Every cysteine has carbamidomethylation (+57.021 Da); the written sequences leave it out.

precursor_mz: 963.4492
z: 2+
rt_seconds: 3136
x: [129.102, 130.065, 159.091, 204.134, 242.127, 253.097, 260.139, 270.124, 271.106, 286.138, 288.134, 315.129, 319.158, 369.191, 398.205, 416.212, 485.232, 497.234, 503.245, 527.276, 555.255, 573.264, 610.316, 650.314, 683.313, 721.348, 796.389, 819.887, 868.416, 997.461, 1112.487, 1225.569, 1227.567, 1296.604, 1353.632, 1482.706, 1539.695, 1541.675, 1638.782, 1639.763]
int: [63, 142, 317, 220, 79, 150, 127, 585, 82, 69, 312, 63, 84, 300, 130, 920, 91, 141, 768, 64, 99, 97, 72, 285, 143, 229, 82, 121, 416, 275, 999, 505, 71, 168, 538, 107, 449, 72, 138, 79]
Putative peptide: WTVGEGALN[Deamidated]EFAFSPDGK - 99%
Elemental formula: C88H124N20O29
Calculated monoisotopic mass: 1924.8843 Da
Precursor error: -0.2 ppm
From protein: WD repeat-containing protein 20 (WDR20, Q8TBZ3)
Protein positions: 216-233
Protein's organism: Homo sapiens
Observed mass: 1924.884 Da
Fragment matches: 204.134 is y2; 319.158 is y3; 416.212 is y4; 503.245 is y5; 650.314 is y6; 721.348 is y7; 868.416 is y8; 997.461 is y9; 1112.487 is y10; 1225.569 is y11; 1296.604 is y12; 1353.632 is y13; 1539.695 is y15; 1638.782 is y16; 819.887 is y16^2; 288.134 is b2; 573.264 is b5; 129.102 is y1-H2O; 398.205 is y4-H2O; 485.232 is y5-H2O; 270.124 is b2-H2O; 369.191 is b3-H2O; 555.255 is b5-H2O; 683.313 is b7-H2O; 796.389 is b8-H2O; 260.139 is a2; 286.138 is VGE internal; 315.129 is GEGA internal; 159.091 is imm. W

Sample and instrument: This sample is of Homo sapiens origin. Enzymatic digestion was performed using trypsin. Fragment ions were generated by HCD.